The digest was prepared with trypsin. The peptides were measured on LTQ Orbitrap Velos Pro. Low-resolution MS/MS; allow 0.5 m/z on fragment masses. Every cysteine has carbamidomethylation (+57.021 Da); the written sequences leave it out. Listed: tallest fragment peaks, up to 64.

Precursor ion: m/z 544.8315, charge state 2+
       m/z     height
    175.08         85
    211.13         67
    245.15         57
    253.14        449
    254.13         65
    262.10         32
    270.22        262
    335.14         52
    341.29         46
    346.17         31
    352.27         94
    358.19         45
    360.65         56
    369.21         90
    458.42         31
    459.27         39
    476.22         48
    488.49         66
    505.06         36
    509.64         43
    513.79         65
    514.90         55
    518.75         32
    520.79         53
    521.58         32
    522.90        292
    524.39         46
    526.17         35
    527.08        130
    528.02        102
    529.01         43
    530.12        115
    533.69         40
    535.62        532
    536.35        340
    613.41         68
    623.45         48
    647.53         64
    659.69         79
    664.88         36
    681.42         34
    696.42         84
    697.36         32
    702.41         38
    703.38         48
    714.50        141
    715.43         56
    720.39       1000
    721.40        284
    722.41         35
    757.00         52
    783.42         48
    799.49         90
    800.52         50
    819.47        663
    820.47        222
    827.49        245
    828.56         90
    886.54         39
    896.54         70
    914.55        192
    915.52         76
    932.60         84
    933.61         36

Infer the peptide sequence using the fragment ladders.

The precursor ion (m/z 544.8315, charge 2+) has a neutral mass of 1087.648 Da.

y series, C-terminal residue first, counted from water plus a proton (19.018):
y1 175.08: +156.06 = R
y2 262.10: +87.02 = S
y4 476.22: +214.12 = a gap that may be D + V, or L/I + T (this step gives no order)
y5 623.45: +147.23 = F
y6 720.39: +96.94 = P
y7 819.47: +99.08 = V
Intact peptide (MH+) less the final y ion: 269.19 = a gap that may be L/I + R (this step gives no order)

Reading from the N-terminal end, the b series starts at a proton (1.007):
b2 270.22: +269.21 = a gap that may be L/I + R (this step gives no order)
b3 369.21: +98.99 = V
b5 613.41: +244.20 = a gap that may be D + E, or F + P, or L/I + M, or M(+15.99) + P (this step gives no order)
b6 714.50: +101.09 = T
b7 827.49: +112.99 = L/I
b8 914.55: +87.06 = S
Step from the final b ion to the whole peptide (MH+ - H2O): 156.10 = R

Reading, N- to C-terminus: <gap 269.21>VPFTLSR (unresolved stretches are given as masses). L stands for leucine or isoleucine, which have the same mass.

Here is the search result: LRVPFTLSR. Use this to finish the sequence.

LR weighs 269.185, for the gap of 269.21.
The peptide's calculated mass is 1087.650 Da.

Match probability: 0.99
Peaks accounted for: 175.08 -> y1, 245.15 -> y2-NH3, 253.14 -> b2-NH3, 262.10 -> y2, 270.22 -> b2, 341.29 -> a3, 352.27 -> b3-NH3, 358.19 -> y3-NH3, 369.21 -> b3, 459.27 -> y4-NH3, 476.22 -> y4, 535.62 -> precursor-H2O^2, 613.41 -> b5, 623.45 -> y5, 696.42 -> b6-H2O, 702.41 -> y6-H2O, 703.38 -> y6-NH3, 714.50 -> b6, 715.43 -> b6 M+1, 720.39 -> y6, 721.40 -> y6 M+1, 799.49 -> a7, 819.47 -> y7, 820.47 -> y7 M+1, 827.49 -> b7, 828.56 -> b7 M+1, 886.54 -> a8, 896.54 -> b8-H2O, 914.55 -> b8, 915.52 -> b8 M+1